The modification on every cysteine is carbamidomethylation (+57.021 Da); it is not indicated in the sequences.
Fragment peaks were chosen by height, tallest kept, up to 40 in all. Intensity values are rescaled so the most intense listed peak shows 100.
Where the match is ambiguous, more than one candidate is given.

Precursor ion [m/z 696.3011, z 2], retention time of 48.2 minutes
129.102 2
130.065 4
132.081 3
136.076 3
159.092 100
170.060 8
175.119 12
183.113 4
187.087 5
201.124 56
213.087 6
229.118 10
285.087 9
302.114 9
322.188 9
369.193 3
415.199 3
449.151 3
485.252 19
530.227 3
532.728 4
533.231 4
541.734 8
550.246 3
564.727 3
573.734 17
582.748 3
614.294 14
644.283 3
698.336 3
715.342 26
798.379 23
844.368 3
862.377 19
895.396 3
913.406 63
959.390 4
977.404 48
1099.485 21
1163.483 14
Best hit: DLWDM[Oxidation]TEYFR
Assignment confidence: very strong, 99%
Lower-ranked matches: -
Modifications: oxidation on M5; Bond coverage: 8 of 9
Ions assigned: 159.092: immonium W | 913.406: y7-64 | 201.124: a2 | 977.404: y7 | 715.342: y5 | 798.379: y6-64 | 1099.485: y8-64 | 862.377: y6 | 485.252: y3 | 573.734: y8-17^2+ | 614.294: y4 | 1163.483: y8 | 175.119: y1 | 229.118: b2 | 302.114: internal WD | 322.188: y2 | 959.390: y7-18 | 530.227: b4 | 844.368: y6-18 | 415.199: b3 | 136.076: immonium Y | 449.151: internal WDM[Oxidation]

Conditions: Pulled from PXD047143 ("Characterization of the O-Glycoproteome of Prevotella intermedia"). The sample was obtained from Prevotella intermedia ATCC 25611 = DSM 20706. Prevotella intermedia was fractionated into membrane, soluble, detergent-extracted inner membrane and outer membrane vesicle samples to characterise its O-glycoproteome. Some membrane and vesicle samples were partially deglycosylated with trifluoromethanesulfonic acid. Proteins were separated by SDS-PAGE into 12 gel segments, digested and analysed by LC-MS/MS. Protein cleavage by trypsin. Analysis was carried out on Orbitrap Fusion Lumos.